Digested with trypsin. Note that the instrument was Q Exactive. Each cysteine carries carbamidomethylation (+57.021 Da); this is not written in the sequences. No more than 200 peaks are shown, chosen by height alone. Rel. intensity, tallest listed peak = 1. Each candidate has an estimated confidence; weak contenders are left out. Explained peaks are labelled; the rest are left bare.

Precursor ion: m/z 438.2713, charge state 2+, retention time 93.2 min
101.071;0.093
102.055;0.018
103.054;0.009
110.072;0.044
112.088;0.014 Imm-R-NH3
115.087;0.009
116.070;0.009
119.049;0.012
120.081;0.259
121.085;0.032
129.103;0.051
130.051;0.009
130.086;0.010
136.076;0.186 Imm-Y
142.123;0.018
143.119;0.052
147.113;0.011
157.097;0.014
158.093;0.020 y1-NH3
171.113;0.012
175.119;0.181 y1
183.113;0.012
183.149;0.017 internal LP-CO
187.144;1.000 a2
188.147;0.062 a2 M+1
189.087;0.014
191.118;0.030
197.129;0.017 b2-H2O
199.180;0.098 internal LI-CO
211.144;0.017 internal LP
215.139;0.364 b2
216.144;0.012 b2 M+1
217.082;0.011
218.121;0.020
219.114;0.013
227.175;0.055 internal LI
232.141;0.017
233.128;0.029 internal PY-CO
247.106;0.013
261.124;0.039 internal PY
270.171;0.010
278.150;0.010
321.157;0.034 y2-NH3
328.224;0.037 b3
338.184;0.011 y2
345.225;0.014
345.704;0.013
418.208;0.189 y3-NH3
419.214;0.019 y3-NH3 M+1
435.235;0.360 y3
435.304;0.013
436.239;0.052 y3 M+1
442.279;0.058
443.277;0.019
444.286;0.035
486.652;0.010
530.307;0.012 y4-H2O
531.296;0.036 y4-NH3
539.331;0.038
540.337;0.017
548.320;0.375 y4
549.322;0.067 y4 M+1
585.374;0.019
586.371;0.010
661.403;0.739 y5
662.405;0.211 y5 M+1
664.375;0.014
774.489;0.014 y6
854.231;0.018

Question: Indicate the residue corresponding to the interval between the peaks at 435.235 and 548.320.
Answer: Measured gap 113.085 versus residue mass 113.084: a match to leucine or isoleucine (L/I).

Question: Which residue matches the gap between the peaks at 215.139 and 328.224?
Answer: The gap comes to 113.085. The residue that fits is leucine or isoleucine (L/I), residue mass 113.084.

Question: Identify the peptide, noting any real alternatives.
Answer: TLILPYR
Match confidence: near certain